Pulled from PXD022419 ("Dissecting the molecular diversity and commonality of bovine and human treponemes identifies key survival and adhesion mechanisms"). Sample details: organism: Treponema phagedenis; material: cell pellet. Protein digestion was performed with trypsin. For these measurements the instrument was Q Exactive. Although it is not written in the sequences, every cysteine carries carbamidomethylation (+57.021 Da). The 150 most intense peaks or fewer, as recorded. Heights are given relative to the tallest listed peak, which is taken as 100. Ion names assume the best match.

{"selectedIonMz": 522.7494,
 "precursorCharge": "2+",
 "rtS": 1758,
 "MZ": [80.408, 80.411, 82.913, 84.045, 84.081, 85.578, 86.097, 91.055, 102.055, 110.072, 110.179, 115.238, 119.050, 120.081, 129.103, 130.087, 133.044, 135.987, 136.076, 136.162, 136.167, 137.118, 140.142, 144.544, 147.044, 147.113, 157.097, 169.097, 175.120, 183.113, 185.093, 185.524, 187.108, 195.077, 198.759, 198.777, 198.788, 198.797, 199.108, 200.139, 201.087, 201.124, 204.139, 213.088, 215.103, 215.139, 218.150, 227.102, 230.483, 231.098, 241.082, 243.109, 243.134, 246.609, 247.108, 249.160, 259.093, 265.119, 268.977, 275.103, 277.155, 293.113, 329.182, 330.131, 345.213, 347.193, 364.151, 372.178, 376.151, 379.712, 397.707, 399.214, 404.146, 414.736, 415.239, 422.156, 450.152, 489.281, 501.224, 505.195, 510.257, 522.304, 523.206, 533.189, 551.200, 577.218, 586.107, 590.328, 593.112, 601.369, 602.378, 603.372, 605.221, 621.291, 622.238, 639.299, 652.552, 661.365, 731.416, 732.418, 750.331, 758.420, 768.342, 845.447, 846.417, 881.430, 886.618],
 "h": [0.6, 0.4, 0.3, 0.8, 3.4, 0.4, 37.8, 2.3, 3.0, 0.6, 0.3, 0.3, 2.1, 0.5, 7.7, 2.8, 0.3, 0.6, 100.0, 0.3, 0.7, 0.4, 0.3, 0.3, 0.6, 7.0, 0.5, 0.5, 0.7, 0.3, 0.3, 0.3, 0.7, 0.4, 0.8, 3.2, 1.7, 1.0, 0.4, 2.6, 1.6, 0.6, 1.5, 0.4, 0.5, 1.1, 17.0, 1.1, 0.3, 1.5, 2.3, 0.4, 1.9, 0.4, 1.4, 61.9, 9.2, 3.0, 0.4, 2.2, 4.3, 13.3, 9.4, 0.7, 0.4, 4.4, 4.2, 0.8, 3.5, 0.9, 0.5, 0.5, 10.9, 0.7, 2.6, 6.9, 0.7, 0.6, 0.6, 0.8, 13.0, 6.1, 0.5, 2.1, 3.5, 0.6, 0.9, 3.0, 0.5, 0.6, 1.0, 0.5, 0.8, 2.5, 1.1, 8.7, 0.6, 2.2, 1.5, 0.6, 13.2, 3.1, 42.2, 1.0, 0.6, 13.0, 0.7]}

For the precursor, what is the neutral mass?
Take the m/z, subtract 1.00728, multiply what remains by 2, and you get 1043.484 Da.

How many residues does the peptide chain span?
8 residues in total.

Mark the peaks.
136.076,imm(Y)
249.160,a2
768.342,y6
86.097,imm(L/I)
218.150,y2
293.113,int. EY
750.331,y6-18
510.257,y4
881.430,y7
404.146,int. EEY-18
329.182,y3-18
259.093,int. EE
639.299,y5
129.103,y1-18
147.113,y1
422.156,int. EEY
347.193,y3
277.155,b2
364.151,int. YEA
551.200,int. EEYE
84.081,imm(K-17)
102.055,imm(E)
265.119,int. EY-28
130.087,y1-17
200.139,y2-18
621.291,y5-18
241.082,int. EE-18
275.103,int. EY-18
243.134,int. IE
201.087,int. EA
231.098,int. EE-28
215.139,int. IE-28
84.045,imm(E-18)
372.178,int. IEE
201.124,y2-17

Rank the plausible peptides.
YIEEYEAK (99%)
Apparently also in the isolation window: LSSPATLNSR, charge 2, m/z 523.29; its peaks: y1 175.120, y4 489.281, y5 590.328, y6 661.365, y7 758.420, y8 845.447